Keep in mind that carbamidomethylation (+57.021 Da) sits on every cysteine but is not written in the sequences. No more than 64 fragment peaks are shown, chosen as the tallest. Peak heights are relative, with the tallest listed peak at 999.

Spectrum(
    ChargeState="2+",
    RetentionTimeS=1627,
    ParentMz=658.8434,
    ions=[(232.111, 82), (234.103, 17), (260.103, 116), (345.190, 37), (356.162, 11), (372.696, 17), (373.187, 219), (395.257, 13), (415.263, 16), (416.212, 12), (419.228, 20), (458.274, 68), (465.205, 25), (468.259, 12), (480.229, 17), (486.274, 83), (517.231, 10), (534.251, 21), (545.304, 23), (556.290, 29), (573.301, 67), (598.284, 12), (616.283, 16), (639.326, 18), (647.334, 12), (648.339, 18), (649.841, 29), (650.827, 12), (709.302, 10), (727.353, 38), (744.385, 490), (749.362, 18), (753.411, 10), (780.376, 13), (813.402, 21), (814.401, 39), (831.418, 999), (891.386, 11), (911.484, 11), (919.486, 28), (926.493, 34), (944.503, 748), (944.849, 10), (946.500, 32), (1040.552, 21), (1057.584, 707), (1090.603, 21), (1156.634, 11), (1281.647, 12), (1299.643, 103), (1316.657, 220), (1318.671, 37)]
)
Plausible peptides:
#1 CVIISPLDNGTK: firm
Mods: only the fixed ones
Elemental formula: C56H97N15O19S
Theoretical neutral mass: 1315.6806 Da
Error: -6.3 ppm
Share of listed intensity explained: 84%
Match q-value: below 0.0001
Species: Periconia digitata
Order not fixed by the main ion series: C1-V2, N9-K12
Annotated peaks:
831.42: y8
944.50: y9
1057.58: y10
744.39: y7
373.19: b3
260.10: b2
486.27: b4
232.11: a2
458.27: a4
573.30: b5
814.40: y8-NH3
727.35: y7-NH3
345.19: a3
926.49: y9-H2O
649.84: precursor-H2O^2
534.25: y5
1040.55: y10-NH3
813.40: y8-H2O
419.23: y4
372.70: y7^2
416.21: y8^2
598.28: int. PLDNGT
468.26: b4-H2O
647.33: y6
517.23: y5-NH3

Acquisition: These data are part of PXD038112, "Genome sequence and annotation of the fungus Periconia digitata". Sample from Periconia digitata. Conditions of this sample: strain: Y3 (CNCM I-4278); material: mycelium. Protein cleavage by trypsin. Mass spectrometer used: timsTOF Pro.